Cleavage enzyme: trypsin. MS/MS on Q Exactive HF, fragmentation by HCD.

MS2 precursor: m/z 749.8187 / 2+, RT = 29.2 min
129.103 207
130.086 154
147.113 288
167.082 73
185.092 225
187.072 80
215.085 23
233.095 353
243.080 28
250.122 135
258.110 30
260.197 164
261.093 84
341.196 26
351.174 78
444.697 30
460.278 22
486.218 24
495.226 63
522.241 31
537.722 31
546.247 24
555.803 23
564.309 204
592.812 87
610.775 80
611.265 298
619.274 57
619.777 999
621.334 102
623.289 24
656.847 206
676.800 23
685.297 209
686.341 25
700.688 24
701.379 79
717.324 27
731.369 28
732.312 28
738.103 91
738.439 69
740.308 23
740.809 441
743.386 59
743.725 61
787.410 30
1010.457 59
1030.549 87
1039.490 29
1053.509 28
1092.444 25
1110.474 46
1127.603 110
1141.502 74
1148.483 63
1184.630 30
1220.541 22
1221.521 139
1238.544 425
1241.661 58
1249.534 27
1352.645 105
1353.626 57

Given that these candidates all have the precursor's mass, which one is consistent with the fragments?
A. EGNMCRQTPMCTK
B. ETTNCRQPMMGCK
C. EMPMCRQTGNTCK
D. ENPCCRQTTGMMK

Option: C; peptide: EMPMCRQTGNTCK. Ion types: b and y; matched: 5 for A, 4 for B, 13 for C and 2 for D.

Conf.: 99%
Ion assignments: y11²⁺ at 619.777, precursor-H2O²⁺ at 740.809, y11 at 1238.544, a2 at 233.095, y11-NH3²⁺ at 611.265, y1 at 147.113, y12²⁺ at 685.297, y1-H2O at 129.103, y1-NH3 at 130.086, y11-NH3 at 1221.521, y2 at 250.122, b2 at 261.093, y11-H2O²⁺ at 610.775, y3 at 351.174, y10 at 1141.502, b10 at 1148.483, y9 at 1010.457, y5 at 522.241, b2-H2O at 243.080, int. PMCRQT at 717.324, b11 at 1249.534, y6 at 623.289, y12-NH3²⁺ at 676.800, y11-H2O at 1220.541